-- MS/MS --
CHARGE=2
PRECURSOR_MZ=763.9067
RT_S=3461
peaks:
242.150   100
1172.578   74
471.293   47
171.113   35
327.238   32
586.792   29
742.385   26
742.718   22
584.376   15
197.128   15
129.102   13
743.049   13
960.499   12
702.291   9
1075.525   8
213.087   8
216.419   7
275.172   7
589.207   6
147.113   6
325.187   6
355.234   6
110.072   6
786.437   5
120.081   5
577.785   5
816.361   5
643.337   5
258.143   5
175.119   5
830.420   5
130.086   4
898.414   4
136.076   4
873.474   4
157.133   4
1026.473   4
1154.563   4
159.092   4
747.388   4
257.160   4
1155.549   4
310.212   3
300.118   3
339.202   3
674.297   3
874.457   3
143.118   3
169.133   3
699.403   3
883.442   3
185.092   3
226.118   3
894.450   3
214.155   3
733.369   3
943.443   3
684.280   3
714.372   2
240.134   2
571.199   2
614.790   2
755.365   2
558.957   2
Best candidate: LGALPDSSSDLPVQK (0.99)
Chemical formula: C66H111N17O24 | Theoretical neutral mass: 1525.7988 Da | Precursor mass error: +0.0 ppm | Matched intensity: 75% | Backbone bonds with an ion: 12 of 14 | Neutral mass: 1525.799 Da | Stretches of unproven order: L1-G2, P12-V13
Annotation:
- 129.102: y1-H2O
- 130.086: y1-NH3
- 143.118: a2
- 147.113: y1
- 169.133: internal PV-CO
- 171.113: b2
- 185.092: internal PD-CO
- 197.128: internal PV
- 213.087: internal PD
- 214.155: a3
- 242.150: b3
- 257.160: y2-H2O
- 258.143: y2-NH3
- 275.172: y2
- 300.118: internal PDS
- 310.212: internal LPV
- 325.187: internal PVQ
- 327.238: a4
- 339.202: internal GALP
- 355.234: b4
- 471.293: y4
- 577.785: y11-H2O²⁺
- 584.376: y5
- 586.792: y11²⁺
- 589.207: internal PDSSSD
- 643.337: y12²⁺
- 699.403: y6
- 786.437: y7
- 873.474: y8
- 943.443: b10
- 960.499: y9
- 1075.525: y10
- 1154.563: y11-H2O
- 1155.549: y11-NH3
- 1172.578: y11

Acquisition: The sample under study is from Mus musculus. Sample details: strain: NRAS-mutated mouse melanoma cells; material: cultured melanoma cells; medium: HAM F-12 with 10% fetal bovine serum; extract: anti-ARAF immunoprecipitation, on-bead tryptic digest. The protein sample was treated with trypsin for digestion. Spectra were acquired by HCD fragmentation; the instrument was Q Exactive HF-X.